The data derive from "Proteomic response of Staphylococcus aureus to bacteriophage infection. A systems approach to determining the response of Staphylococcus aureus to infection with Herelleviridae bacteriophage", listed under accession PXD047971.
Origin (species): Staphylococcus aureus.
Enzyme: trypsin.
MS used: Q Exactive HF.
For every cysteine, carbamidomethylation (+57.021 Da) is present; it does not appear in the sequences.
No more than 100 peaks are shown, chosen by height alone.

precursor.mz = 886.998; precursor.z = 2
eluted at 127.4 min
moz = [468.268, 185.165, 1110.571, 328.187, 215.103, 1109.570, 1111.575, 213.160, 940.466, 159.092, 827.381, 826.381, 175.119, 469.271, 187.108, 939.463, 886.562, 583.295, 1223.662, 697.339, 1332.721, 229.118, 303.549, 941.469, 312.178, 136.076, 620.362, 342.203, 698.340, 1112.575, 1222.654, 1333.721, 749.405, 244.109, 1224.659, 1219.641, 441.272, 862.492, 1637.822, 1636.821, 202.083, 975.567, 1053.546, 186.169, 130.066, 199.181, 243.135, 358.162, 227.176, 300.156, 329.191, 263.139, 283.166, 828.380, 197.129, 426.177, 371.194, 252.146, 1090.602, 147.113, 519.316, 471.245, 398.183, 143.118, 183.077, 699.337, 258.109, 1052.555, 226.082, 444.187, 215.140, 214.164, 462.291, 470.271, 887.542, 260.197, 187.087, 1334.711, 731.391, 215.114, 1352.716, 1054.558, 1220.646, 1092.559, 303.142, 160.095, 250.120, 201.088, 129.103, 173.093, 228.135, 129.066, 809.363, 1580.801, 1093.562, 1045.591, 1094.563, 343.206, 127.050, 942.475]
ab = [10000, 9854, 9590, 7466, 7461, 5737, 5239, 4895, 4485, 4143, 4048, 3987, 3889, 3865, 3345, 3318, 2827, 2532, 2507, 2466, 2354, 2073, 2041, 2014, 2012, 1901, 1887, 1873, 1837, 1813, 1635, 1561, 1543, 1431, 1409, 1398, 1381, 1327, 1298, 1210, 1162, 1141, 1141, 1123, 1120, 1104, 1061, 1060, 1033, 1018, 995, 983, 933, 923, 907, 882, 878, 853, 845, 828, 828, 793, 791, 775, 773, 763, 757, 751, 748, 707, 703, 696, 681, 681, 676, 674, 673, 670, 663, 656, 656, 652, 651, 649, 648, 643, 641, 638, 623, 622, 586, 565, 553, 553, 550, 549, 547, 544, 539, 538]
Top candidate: DVLIIEDILETGTTLK
Assignment confidence: confident, 99%
Theoretical neutral mass: 1771.9819 Da | Intensity explained: 23% | From protein: Hypoxanthine-guanine phosphoribosyltransferase (hpt, P65827) | Taxon: Staphylococcus aureus | Measured neutral mass: 1771.981 Da
Explained peaks:
- 147.113: y1 +K
- 260.197: y2 +L
- 462.291: y4 +TT
- 519.316: y5 +G
- 620.362: y6 +T
- 749.405: y7 +E
- 862.492: y8 +L
- 975.567: y9 +I
- 1090.602: y10 +D
- 1219.641: y11 +E
- 1332.721: y12 +I
- 215.103: b2 +DV
- 328.187: b3 +L
- 441.272: b4 +I
- 129.103: y1-H2O
- 731.391: y7-H2O
- 187.108: a2
- 342.203: internal-DIL
- 358.162: internal-IED
- 471.245: internal-IIED
- 329.191: b3 13C
- 343.206: internal-DIL 13C
- 1220.646: y11 13C
- 1333.721: y12 13C